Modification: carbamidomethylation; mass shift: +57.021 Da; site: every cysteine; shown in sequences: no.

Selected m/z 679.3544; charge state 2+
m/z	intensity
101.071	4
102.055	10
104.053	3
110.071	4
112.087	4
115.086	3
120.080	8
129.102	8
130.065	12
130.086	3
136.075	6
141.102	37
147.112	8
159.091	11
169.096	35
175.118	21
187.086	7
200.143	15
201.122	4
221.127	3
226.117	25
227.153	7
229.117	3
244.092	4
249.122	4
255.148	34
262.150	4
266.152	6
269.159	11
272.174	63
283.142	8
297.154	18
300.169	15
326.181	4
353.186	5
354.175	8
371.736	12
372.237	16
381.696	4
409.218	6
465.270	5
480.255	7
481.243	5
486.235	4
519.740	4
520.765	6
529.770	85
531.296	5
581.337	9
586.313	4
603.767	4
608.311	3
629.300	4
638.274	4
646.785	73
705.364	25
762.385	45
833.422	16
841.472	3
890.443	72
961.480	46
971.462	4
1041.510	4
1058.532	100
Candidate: WLPAGAGPQAFSR
Reliability: 0.99
Other contenders: n/a
Molecular formula: C63H92N18O16
Precursor mass error: +0.3 ppm
Bond coverage: 12 of 12
Organism: Sparus aurata
Neutral mass: 1356.694 Da
Order not fixed by the main ion series: none
Ions assigned:
mz,ion
175.12,y1
262.15,y2
409.22,y3
480.26,y4
608.31,y5
705.36,y6
353.19,y6++
762.39,y7
381.70,y7++
833.42,y8
890.44,y9
961.48,y10
481.24,y10++
1058.53,y11
529.77,y11++
586.31,y12++
300.17,b2
1041.51,y11-NH3
520.77,y11-H2O++
272.17,a2
141.10,int PA-CO
169.10,int PA
226.12,int PQ
297.15,int PQA
354.18,int AGPQ
101.07,Q immonium
112.09,R-NH3 immonium
120.08,F immonium
159.09,W immonium

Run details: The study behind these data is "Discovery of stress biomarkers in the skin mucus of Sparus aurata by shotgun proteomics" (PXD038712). The biological source of the sample is Sparus aurata. Sample details: material: skin mucus; treatment: hypoxia. Enzyme used for proteolysis: trypsin. Data were collected on Q Exactive.